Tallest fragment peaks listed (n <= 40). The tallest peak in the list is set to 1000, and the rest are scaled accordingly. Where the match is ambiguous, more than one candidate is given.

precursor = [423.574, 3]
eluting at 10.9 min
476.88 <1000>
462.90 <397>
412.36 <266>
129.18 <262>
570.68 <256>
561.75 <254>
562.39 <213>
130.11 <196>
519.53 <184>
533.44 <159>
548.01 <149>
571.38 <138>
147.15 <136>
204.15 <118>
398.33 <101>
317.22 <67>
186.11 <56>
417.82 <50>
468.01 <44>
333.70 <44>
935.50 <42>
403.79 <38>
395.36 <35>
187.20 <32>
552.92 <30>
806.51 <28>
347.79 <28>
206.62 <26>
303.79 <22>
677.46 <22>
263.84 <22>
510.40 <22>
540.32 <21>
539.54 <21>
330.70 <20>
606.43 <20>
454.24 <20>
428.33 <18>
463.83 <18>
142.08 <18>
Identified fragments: {"y1 +K": 147.15, "y2 +G": 204.15, "y3 +L": 317.22, "b3++ +VRR": 206.62, "b6++ +PNA": 347.79, "b8++ +EE": 476.88, "b9++ +L": 533.44, "b10++ +G": 561.75, "y2-H2O": 186.11, "b3-NH3": 395.36, "b5-NH3": 606.43, "b6-NH3": 677.46, "b7-NH3": 806.51, "b8-NH3": 935.50, "b10-H2O++": 552.92, "b3 or b7++": 412.36, "parent-H2O+++": 417.82}
Proposed peptides:
- VRRPNAEELGK | 0.99
PTMs: none
Matched intensity: 51%
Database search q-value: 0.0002
Precursor neutral mass: 1267.700 Da
Order taken from the database: V1-R3, P4-A6

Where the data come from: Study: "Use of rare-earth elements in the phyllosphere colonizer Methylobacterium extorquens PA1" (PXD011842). The sample was sourced from Methylorubrum extorquens PA1. The sample: strain: PA1; material: bacterial cells; setting: in planta (Arabidopsis thaliana phyllosphere). Proteins were cut into peptides with trypsin. Note that the data were acquired on Orbitrap Fusion with HCD fragmentation. Expect fragment mass errors of up to 0.5 m/z.